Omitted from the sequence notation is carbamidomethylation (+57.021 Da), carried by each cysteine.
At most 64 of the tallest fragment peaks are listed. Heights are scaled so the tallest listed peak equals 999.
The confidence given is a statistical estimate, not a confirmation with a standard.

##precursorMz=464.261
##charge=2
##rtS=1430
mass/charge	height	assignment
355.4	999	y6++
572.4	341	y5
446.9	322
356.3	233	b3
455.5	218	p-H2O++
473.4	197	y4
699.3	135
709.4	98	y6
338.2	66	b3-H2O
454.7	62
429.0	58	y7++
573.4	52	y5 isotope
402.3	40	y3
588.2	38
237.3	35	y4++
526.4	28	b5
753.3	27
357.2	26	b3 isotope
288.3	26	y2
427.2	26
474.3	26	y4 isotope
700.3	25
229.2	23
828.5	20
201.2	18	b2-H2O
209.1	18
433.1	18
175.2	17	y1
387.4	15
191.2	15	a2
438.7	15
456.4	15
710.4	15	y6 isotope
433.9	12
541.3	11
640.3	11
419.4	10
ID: AFHVANLR
Estimated probability: 99%
PTMs: none
Molecular formula: C42H66N14O10
Backbone bonds with an ion: 7 of 7
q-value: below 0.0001
Stretches of unproven order: none

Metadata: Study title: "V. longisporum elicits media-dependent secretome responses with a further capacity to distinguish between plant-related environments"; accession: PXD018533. Biological source: Verticillium longisporum. enzyme=trypsin. Note that the data were acquired on LTQ Orbitrap Velos with CID fragmentation. MS2 resolution: low (0.5 m/z tolerance).